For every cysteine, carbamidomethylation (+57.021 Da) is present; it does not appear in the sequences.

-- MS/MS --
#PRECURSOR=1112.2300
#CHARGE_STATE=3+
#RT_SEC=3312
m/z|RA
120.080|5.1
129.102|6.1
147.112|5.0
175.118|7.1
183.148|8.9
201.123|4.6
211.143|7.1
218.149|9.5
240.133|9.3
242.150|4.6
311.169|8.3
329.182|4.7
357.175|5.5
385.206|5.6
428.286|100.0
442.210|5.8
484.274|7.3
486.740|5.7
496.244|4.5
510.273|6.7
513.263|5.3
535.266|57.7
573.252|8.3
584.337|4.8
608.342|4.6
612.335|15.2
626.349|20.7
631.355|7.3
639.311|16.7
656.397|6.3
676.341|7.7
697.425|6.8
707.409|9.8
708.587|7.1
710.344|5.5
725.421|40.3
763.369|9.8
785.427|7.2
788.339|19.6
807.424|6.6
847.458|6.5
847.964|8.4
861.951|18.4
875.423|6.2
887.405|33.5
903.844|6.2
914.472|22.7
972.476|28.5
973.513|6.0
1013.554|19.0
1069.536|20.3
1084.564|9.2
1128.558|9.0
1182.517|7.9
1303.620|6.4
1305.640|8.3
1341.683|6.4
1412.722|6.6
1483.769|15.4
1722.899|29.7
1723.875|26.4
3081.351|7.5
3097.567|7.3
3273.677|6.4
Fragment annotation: 147.112 y1 | 218.149 y2 | 428.286 y4 | 656.397 y6 | 785.427 y7 | 914.472 y8 | 1013.554 y9 | 1341.683 y12 | 1412.722 y13 | 1483.769 y14 | 1722.899 y17 | 861.951 y17^2+ | 1084.564 y22^2+ | 242.150 b2 | 357.175 b3 | 513.263 b5 | 626.349 b6 | 725.421 b7 | 129.102 y1-H2O | 201.123 y2-NH3 | 496.244 b5-NH3 | 608.342 b6-H2O | 707.409 b7-H2O | 329.182 a3 | 697.425 a7 | 183.148 internal-IP-CO | 211.143 internal-IP | 240.133 internal-PAA | 311.169 internal-PAAA | 385.206 internal-DVGL | 442.210 internal-PMGGV | 573.252 internal-PMGGVM
Call: IQDVGLVPMGGVMSGAVPAAAAQEAVEEDIPIAK with an M+1 precursor
Est. probability: 0.90
Elemental formula: C145H241N37O48S2; Theoretical neutral mass: 3332.6996 Da; Bond coverage: 17 of 33; Protein match: Large ribosomal subunit protein bL12m (MRPL12, P52815); Protein positions: 92-125

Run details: The sample derives from Homo sapiens. Digestion of the proteins employed trypsin. Spectra were acquired by HCD fragmentation.